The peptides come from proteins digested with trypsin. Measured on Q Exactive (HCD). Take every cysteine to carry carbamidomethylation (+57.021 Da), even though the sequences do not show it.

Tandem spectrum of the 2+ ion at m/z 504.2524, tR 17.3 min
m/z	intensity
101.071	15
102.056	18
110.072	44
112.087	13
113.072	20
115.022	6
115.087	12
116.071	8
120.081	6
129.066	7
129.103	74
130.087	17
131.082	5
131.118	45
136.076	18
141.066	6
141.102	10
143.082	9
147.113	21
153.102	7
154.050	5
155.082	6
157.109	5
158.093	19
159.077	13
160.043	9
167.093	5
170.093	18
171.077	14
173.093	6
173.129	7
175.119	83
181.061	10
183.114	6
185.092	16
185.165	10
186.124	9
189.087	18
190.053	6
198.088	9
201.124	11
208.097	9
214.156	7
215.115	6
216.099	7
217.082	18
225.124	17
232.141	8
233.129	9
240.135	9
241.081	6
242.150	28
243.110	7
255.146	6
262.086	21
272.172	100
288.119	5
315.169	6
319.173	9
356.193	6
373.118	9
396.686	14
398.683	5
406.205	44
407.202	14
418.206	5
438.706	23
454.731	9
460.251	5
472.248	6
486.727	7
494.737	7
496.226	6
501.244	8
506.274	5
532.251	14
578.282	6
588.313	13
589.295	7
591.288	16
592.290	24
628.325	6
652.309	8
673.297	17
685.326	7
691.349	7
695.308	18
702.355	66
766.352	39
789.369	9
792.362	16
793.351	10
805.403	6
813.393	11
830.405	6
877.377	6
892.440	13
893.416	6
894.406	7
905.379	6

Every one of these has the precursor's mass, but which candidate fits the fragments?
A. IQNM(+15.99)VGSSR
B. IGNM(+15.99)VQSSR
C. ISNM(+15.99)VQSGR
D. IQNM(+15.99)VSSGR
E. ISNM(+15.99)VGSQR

D fits best. Matching b and y ions: 7 for A, 2 for B, 6 for C, 9 for D and 4 for E.

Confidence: near certain, 99%
Fragment annotation:
- y1, 175.119
- y2, 232.141
- y3, 319.173
- y4, 406.205
- y6, 652.309
- y7, 766.352
- y8, 894.406
- b2, 242.150
- b3, 356.193
- y1-H2O, 157.109
- y1-NH3, 158.093
- y2-NH3, 215.115
- y6-CH4SO, 588.313
- y7-CH4SO, 702.355
- y8-NH3, 877.377
- y8-H2O 2+, 438.706
- b2-NH3, 225.124
- a2, 214.156
- immonium Q, 101.071
- immonium R-NH3, 112.087